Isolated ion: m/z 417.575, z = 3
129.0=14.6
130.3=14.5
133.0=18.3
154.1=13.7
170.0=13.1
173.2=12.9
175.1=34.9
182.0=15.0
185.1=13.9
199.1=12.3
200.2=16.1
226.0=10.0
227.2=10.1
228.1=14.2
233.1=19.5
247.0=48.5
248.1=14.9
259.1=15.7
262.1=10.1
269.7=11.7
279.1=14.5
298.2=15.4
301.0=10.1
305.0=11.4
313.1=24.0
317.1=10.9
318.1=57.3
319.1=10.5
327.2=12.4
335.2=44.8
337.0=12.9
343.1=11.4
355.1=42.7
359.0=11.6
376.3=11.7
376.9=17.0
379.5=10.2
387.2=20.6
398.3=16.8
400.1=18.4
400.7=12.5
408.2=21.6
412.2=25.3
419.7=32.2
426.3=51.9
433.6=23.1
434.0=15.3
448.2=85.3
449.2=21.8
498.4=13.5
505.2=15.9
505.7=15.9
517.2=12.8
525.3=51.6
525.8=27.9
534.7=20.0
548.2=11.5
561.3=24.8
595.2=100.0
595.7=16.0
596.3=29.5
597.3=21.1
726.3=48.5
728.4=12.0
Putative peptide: KALLVMFIC(+57.02)R, probability 0.99
Modifications: carbamidomethylation on C9 | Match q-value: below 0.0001 | From protein: Redoxin (Tery_3842, Q10XZ0) | Residues: 38-47 | Species: Trichodesmium erythraeum | Neutral mass: 1249.703 Da | Residues the ladder does not order: K1-A2
Interpreted peaks:
- 175.1: y1 +R
- 335.2: y2 +C(+57.02)
- 448.2: y3 +I
- 595.2: y4 +F
- 726.3: y5 +M
- 200.2: b2 +KA
- 313.1: b3 +L
- 426.3: b4 +L
- 525.3: b5 +V
- 317.1: y2-H2O
- 318.1: y2-NH3
- 182.0: b2-H2O
- 449.2: y3 isotope

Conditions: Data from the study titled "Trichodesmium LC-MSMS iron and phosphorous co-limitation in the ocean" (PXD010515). This one is from Trichodesmium erythraeum IMS101. Experimental condition: strain: IMS101. Digestion of the proteins employed trypsin. The instrument was Orbitrap Fusion. Fragment masses are of low resolution, good to about 0.5 m/z.